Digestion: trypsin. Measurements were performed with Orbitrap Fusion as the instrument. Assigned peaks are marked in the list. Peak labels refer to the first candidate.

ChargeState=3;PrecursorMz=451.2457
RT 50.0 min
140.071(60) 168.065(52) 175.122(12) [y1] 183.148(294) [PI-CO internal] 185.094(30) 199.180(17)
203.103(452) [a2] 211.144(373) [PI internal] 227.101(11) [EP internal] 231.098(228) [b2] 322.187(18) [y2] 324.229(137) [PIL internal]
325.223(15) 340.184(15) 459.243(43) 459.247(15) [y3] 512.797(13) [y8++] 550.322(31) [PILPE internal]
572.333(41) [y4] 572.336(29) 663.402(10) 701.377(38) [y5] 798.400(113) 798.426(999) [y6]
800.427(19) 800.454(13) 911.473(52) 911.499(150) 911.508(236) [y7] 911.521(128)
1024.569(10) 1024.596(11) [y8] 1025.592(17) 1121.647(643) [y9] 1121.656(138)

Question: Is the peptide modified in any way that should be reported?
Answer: Modifications to report: none.

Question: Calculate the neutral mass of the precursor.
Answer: Multiplying (m/z − 1.00728) by 3 gives a neutral mass of 1350.715 Da.

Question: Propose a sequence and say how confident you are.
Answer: TEPILPEIHFR 99%